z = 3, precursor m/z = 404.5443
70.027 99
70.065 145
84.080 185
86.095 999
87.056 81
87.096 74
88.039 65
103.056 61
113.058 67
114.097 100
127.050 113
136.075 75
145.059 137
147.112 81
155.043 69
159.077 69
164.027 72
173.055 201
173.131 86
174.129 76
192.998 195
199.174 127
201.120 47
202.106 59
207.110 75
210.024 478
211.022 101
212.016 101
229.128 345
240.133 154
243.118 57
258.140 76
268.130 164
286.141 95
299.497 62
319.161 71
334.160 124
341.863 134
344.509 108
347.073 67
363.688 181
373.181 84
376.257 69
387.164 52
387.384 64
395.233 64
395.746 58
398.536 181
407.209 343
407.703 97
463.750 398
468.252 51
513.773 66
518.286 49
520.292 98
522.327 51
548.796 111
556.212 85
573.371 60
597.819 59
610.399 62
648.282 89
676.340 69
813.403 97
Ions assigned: 84.080 -> Imm-K-17, 86.095 -> Imm-L/I, 88.039 -> a1, 145.059 -> a2, 147.112 -> y1, 155.043 -> b2-18, 159.077 -> int SA, 173.055 -> b2, 258.140 -> a3, 268.130 -> b3-18, 286.141 -> b3, 363.688 -> y6^2, 407.209 -> y7^2, 463.750 -> y8^2, 520.292 -> y9^2, 548.796 -> y10^2, 813.403 -> y7
Peptide call: N(deam)GLISAEELHK, probability 0.90
Mass error: -6.8 ppm; Backbone bonds with an ion: 6 of 10; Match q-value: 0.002; Order taken from the database: A6-H10

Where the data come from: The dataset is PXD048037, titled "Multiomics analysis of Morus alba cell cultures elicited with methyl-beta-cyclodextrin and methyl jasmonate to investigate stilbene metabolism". Sample species: Morus alba. Conditions of this sample: material: suspension culture cells; extract: total protein, phenol extraction, tryptic digest. The protein sample was treated with trypsin for digestion. MS/MS on 6550 iFunnel Q-TOF LC/MS, fragmentation by CID.